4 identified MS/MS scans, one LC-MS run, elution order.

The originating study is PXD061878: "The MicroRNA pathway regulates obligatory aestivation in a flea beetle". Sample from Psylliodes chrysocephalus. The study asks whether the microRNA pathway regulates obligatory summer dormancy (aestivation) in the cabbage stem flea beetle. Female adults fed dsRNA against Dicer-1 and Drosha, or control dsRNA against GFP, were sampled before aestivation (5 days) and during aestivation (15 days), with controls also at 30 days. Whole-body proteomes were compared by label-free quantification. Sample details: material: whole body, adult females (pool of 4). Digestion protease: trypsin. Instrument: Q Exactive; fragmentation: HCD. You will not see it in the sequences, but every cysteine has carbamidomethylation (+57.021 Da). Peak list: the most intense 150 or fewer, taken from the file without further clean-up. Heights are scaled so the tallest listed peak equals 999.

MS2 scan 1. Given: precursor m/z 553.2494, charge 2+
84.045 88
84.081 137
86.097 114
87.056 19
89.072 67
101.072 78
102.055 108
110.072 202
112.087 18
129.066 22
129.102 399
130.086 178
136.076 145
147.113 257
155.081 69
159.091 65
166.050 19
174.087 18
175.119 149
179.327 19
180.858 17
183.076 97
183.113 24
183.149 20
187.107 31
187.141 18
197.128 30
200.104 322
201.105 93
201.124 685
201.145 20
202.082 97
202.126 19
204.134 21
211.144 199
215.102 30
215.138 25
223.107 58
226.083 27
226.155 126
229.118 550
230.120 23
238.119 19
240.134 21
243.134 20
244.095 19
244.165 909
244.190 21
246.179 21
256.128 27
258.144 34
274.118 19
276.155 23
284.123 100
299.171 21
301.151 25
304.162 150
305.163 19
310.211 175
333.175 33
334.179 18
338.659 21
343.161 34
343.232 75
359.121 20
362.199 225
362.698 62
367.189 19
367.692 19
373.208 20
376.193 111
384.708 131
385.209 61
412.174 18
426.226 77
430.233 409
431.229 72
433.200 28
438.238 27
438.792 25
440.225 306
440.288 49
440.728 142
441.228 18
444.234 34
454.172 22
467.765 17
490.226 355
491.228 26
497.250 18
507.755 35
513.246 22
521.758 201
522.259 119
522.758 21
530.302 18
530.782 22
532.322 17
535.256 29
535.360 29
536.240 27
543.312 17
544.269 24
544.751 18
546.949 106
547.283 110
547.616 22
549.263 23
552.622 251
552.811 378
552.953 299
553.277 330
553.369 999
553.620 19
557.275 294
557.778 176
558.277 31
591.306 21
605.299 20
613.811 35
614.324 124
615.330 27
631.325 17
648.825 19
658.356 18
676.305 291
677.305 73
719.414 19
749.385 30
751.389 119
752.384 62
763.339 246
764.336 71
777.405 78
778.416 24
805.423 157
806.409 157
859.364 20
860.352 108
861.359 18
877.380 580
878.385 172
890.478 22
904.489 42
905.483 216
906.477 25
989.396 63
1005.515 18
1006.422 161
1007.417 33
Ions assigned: 201.124 [a2], 877.380 [y7], 229.118 [b2], 490.226 [y4], 676.305 [y5], 763.339 [y6], 878.385 [y7 13C], 1006.422 [y8], 304.162 [y2], 175.119 [y1], 860.352 [y7-NH3], 102.055 [imm. E], 84.045 [imm. E-H2O], 677.305 [y5 13C], 764.336 [y6 13C], 159.091 [imm. W], 989.396 [y8-NH3], 343.161 [b3], 1007.417 [y8 13C], 433.200 [y3], 491.228 [y4 13C], 230.120 [b2 13C], 338.659 [y5^2+], 859.364 [y7-H2O], 87.056 [imm. N], 202.126 [a2 13C], 305.163 [y2 13C], 112.087 [imm. R-NH3], 861.359 [y7-NH3 13C]
Suggested sequence: VENSWGEER (0.99)
Modified residues: none

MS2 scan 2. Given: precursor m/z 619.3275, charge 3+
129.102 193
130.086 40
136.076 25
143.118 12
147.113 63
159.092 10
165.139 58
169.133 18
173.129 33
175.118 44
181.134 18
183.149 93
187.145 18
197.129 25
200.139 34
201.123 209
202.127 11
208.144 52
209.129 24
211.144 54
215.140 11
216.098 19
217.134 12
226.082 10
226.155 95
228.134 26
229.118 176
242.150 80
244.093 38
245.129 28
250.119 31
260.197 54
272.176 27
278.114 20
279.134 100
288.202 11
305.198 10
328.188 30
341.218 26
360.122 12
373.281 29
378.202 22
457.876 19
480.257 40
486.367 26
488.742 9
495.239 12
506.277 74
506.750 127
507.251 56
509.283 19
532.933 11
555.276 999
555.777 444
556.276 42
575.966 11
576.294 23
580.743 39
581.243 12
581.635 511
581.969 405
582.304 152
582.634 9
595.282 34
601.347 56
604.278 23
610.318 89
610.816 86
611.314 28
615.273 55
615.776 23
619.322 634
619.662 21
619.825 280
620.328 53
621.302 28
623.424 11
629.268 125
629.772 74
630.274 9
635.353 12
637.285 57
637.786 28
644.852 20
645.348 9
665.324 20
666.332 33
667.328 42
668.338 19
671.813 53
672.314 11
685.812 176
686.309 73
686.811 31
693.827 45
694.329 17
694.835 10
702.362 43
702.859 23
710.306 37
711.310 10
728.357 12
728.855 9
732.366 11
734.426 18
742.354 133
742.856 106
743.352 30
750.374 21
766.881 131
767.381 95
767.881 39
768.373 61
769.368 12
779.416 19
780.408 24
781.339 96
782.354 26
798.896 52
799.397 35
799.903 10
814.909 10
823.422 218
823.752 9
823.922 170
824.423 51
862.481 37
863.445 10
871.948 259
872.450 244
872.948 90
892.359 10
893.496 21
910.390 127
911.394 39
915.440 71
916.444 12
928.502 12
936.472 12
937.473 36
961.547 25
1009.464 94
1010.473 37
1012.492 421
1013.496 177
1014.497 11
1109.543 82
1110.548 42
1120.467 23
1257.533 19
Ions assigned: 581.635 [y14^3+], 581.969 [y14^3+ 13C], 871.948 [y14^2+], 872.450 [y14^2+ 13C], 823.422 [y13^2+], 129.102 [y1-H2O], 685.812 [b11^2+], 823.922 [y13^2+ 13C], 582.304 [y14^3+ 13C2], 742.354 [b12^2+], 766.881 [y12^2+], 742.856 [b12^2+ 13C], 767.381 [y12^2+ 13C], 183.149 [a2], 872.948 [y14^2+ 13C2], 686.309 [b11^2+ 13C], 147.113 [y1], 211.144 [b2], 260.197 [y2], 798.896 [b13^2+], 824.423 [y13^2+ 13C2], 702.362 [y11^2+], 130.086 [y1-NH3], 767.881 [y12^2+ 13C2], 799.397 [b13^2+ 13C], 686.811 [b11^2+ 13C2], 743.352 [b12^2+ 13C2], 373.281 [y3], 611.314 [int(PLEDR)], 486.367 [y4], 136.076 [imm. Y], 702.859 [y11^2+ 13C], 644.852 [y10^2+], 509.283 [y8^2+], 187.145 [y3^2+], 623.424 [y5], 814.909 [y13-NH3^2+], 799.903 [b13^2+ 13C2], 582.634 [y14^3+ 13C3], 645.348 [y10^2+ 13C]
Suggested sequence: IPLEDRDYCAHLLLK (0.99)
Modified residues: only the fixed ones

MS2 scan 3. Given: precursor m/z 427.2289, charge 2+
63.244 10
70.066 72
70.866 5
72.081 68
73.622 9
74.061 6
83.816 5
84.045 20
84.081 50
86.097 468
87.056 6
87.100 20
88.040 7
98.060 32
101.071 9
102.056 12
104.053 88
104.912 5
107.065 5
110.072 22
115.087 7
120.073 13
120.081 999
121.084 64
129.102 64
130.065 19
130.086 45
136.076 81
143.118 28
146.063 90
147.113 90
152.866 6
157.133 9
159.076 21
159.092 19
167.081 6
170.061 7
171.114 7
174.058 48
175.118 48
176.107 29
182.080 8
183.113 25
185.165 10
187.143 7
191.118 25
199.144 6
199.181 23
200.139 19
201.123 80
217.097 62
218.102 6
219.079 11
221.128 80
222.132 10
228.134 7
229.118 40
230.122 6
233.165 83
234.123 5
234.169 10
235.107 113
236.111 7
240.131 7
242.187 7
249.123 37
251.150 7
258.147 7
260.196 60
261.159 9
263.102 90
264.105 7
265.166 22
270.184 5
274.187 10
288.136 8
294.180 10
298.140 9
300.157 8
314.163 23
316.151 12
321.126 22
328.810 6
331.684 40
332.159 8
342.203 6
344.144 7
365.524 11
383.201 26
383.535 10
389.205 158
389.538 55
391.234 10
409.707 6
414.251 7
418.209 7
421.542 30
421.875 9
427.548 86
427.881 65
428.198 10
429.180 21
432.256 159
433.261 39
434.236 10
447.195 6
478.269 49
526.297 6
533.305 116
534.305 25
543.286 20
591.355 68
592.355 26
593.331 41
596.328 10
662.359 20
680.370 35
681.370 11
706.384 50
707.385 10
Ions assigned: 120.081 [imm. F], 86.097 [imm. L/I], 235.107 [a2], 263.102 [b2], 147.113 [y1], 104.053 [imm. M], 201.123 [int(LS)], 591.355 [y5], 121.084 [imm. F 13C], 129.102 [y1-H2O], 260.196 [y2], 84.081 [imm. K-NH3], 706.384 [y6], 478.269 [y4], 130.086 [y1-NH3], 229.118 [int(DL)], 592.355 [y5 13C], 183.113 [int(LS-H2O)], 87.100 [imm. L/I 13C], 316.151 [int(DLS)], 219.079 [int(SM)], 391.234 [y3], 707.385 [y6 13C], 298.140 [int(DLS-H2O)], 242.187 [y2-H2O], 88.040 [imm. D], 264.105 [b2 13C], 236.111 [a2 13C], 230.122 [int(DL) 13C]
Suggested sequence: FDLSMIK (0.99)
Modified residues: none

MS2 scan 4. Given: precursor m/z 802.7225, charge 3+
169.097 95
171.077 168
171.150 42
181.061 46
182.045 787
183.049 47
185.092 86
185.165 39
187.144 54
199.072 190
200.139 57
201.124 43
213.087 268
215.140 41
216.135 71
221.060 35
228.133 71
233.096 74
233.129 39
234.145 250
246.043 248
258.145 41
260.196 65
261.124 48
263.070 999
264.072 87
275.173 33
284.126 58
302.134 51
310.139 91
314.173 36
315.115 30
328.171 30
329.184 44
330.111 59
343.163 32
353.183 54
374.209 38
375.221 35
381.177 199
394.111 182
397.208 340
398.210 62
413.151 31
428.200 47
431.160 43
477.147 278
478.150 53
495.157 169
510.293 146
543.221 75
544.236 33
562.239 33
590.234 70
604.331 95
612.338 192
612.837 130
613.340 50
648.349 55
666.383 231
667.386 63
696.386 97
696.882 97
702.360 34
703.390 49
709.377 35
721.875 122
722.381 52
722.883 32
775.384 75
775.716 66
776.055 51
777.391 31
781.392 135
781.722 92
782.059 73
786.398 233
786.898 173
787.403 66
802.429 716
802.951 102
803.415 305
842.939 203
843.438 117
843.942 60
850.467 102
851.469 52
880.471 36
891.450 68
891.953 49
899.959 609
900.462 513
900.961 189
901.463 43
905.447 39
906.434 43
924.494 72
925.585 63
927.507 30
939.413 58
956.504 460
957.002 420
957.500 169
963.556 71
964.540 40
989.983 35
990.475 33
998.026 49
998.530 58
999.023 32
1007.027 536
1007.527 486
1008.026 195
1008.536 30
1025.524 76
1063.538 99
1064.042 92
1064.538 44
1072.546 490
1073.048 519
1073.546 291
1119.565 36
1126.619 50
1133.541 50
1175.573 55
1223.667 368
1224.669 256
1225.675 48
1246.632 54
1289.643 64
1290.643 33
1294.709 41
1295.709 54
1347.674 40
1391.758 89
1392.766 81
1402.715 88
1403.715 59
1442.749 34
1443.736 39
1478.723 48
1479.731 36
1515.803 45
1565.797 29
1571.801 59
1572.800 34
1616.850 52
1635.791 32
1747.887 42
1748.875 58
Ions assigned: 263.070 [b2], 899.959 [y15^2+], 1007.027 [y17^2+], 1073.048 [y18^2+ 13C], 900.462 [y15^2+ 13C], 1072.546 [y18^2+], 1007.527 [y17^2+ 13C], 956.504 [y16^2+], 957.002 [y16^2+ 13C], 397.208 [y3], 1073.546 [y18^2+ 13C2], 477.147 [b4-H2O], 234.145 [y2], 786.398 [y13^2+], 666.383 [y6], 842.939 [y14^2+], 1008.026 [y17^2+ 13C2], 199.072 [b2-CH4SO], 900.961 [y15^2+ 13C2], 394.111 [b3], 786.898 [y13^2+ 13C], 495.157 [b4], 957.500 [y16^2+ 13C2], 510.293 [y4], 781.392 [p-CH4SO^3+], 721.875 [y12^2+], 843.438 [y14^2+ 13C], 1063.538 [y18-H2O^2+], 781.722 [p-CH4SO^3+ 13C], 1064.042 [y18-H2O^2+ 13C], 264.072 [b2 13C], 1025.524 [y9], 233.096 [int(MT)], 782.059 [p-CH4SO^3+ 13C2], 216.135 [y2-H2O], 228.133 [int(IN)], 590.234 [b5-H2O], 891.450 [y15-NH3^2+], 787.403 [y13^2+ 13C2], 667.386 [y6 13C], 398.210 [y3 13C], 843.942 [y14^2+ 13C2], 330.111 [b3-CH4SO], 1571.801 [y13], 998.530 [y17-H2O^2+ 13C], 200.139 [int(IN-CO)], 187.144 [int(TI-CO)], 478.150 [b4-H2O 13C], 722.381 [y12^2+ 13C], 891.953 [y15-NH3^2+ 13C], 998.026 [y17-H2O^2+], 329.184 [int(TIN)], 1064.538 [y18-H2O^2+ 13C2], 431.160 [b4-CH4SO], 901.463 [y15^2+ 13C3], 215.140 [int(TI)], 1442.749 [y12], 1572.800 [y13 13C], 999.023 [y17-H2O^2+ 13C2], 722.883 [y12^2+ 13C2], 777.391 [y13-H2O^2+], 1008.536 [y17^2+ 13C3]
Suggested sequence: DM(ox)MTINIEFNRPFDGVIYSK (0.99)
Modified residues: oxidation on M2